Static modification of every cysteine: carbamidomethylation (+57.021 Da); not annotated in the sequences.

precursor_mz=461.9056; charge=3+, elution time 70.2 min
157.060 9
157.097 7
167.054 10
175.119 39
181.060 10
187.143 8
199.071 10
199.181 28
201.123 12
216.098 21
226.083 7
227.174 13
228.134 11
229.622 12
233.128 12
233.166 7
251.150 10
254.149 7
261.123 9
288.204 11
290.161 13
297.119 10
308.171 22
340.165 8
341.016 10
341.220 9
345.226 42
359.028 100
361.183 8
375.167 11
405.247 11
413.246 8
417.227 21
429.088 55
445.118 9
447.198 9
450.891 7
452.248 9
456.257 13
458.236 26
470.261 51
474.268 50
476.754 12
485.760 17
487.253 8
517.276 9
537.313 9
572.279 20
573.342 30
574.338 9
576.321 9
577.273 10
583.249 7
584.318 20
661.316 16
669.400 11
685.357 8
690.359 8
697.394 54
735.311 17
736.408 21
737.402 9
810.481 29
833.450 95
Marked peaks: 175.119 is y(1), 288.204 is y(2), 345.226 is y(3), 474.268 is y(4), 573.342 is y(5), 833.450 is y(7), 417.227 is y(7)(2+), 485.760 is y(8)(2+), 456.257 is y(4)-H2O, 476.754 is y(8)-H2O(2+), 226.083 is b(2)-H2O, 216.098 is a(2), 308.171 is GIH internal
Putative peptide: NEGIHPYVEGIR
Confidence: 0.99
Lower-ranked matches: none
Elemental formula: C61H94N18O19
Error: +0.5 ppm
Share of listed intensity explained: 32%
Taxon: Aquifex aeolicus
Precursor neutral mass: 1382.695 Da

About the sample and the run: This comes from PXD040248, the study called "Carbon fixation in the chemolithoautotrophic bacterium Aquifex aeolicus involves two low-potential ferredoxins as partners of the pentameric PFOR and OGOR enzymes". The material is from Aquifex aeolicus. Sample details: strain: VF5; material: cells; medium: SME mineral medium with thiosulfate under H2/CO2; time: late exponential phase; extract: total protein extract (5% SDS), S-Trap digestion. Protease: trypsin. Precursors were fragmented using HCD; instrument: Q Exactive.